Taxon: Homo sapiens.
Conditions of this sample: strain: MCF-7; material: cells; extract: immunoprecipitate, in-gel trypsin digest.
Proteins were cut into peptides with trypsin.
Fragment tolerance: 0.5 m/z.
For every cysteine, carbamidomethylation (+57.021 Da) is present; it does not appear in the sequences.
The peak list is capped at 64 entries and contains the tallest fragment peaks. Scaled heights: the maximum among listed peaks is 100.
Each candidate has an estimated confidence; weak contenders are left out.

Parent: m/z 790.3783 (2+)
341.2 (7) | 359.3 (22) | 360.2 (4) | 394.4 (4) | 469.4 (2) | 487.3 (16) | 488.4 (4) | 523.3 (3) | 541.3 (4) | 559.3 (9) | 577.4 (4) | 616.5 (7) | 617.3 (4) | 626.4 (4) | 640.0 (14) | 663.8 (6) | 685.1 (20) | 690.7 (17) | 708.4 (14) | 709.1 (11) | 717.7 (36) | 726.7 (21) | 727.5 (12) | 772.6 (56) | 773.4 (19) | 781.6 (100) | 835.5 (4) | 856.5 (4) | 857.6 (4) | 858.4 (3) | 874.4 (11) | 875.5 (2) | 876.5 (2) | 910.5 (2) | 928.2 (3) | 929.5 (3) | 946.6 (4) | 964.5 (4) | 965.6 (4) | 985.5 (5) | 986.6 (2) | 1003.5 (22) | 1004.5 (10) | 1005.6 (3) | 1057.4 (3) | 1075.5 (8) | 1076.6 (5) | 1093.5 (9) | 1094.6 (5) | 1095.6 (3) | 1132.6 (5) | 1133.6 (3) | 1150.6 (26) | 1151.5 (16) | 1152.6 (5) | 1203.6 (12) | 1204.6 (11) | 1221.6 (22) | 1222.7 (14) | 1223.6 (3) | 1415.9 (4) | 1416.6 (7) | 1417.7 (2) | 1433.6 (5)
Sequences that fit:
1. EATKFEEEEKPDK [0.99]
Theoretical neutral mass: 1578.7413 Da
Error: +0.5 ppm
Cleavages seen: 10 of 12
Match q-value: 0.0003
From protein: Protein PRRC2B (PRRC2B, Q5JSZ5)
Position in protein: 1016-1028
Stretches of unproven order: E1-A2, P11-D12
Assigned peaks: 341.2 y3-H2O, 359.3 y3, 360.2 y3 M+1, 469.4 y4-H2O, 487.3 y4, 488.4 y4 M+1, 559.3 b5-H2O, 577.4 b5, 616.5 y5, 640.0 y10^2+, 690.7 y11^2+, 717.7 b12^2+, 781.6 prec-H2O^2+, 835.5 b7, 856.5 y7-H2O, 874.4 y7, 875.5 y7 M+1, 964.5 b8, 985.5 y8-H2O, 1003.5 y8, 1004.5 y8 M+1, 1075.5 b9-H2O, 1093.5 b9, 1094.6 b9 M+1, 1132.6 y9-H2O, 1150.6 y9, 1151.5 y9 M+1, 1203.6 b10-H2O, 1221.6 b10, 1222.7 b10 M+1, 1416.6 b12-NH3, 1417.7 b12-NH3 M+1, 1433.6 b12